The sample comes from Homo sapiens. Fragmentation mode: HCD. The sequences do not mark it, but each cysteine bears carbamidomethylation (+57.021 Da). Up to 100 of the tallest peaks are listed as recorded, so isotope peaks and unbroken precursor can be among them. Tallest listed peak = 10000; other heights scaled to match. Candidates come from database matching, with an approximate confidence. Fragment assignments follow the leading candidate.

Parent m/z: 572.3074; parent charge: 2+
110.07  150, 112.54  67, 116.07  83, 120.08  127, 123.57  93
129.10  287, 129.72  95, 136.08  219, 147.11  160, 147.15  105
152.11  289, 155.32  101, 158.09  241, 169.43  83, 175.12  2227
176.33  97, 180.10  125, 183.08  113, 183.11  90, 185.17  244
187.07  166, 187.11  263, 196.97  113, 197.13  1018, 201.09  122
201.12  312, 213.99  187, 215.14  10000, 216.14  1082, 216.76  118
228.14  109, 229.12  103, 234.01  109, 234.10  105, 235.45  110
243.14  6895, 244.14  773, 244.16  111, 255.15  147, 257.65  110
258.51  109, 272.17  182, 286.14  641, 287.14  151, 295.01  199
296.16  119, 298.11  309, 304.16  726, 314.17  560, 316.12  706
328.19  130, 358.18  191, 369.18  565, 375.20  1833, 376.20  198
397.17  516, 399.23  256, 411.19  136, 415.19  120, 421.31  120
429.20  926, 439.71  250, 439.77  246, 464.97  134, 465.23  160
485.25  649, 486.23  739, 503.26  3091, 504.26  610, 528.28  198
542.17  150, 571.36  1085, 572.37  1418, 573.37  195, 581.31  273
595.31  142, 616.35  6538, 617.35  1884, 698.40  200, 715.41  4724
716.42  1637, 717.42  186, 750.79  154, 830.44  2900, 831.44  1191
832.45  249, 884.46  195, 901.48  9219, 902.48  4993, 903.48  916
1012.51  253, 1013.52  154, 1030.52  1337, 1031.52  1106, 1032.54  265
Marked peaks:
175.12 y1
304.16 y2
375.20 y3
503.26 y4
616.35 y5
715.41 y6
830.44 y7
901.48 y8
1030.52 y9
243.14 b2
314.17 b3
429.20 b4
158.09 y1-NH3
287.14 y2-NH3
358.18 y3-NH3
485.25 y4-H2O
486.23 y4-NH3
884.46 y8-NH3
1012.51 y9-H2O
296.16 b3-H2O
411.19 b4-H2O
215.14 a2
183.08 internal EA-H2O
187.07 internal AD
201.09 internal EA
286.14 internal ADV
298.11 internal EAD-H2O
316.12 internal EAD
328.19 internal DVL
399.23 internal ADVL
216.14 a2 13C
244.14 b2 13C
376.20 y3 13C
504.26 y4 13C
617.35 y5 13C
716.42 y6 13C
717.42 y6 13C2
831.44 y7 13C
832.45 y7 13C2
902.48 y8 13C
903.48 y8 13C2
1013.52 y9-H2O 13C
1031.52 y9 13C
Leading candidate: LEADVLQAER
Confidence: very high
Elemental formula: C48H82N14O18
Precursor error: +6.2 ppm
Explained intensity: 86%
Bonds covered: 9 of 9
Residues whose order the peaks leave open: none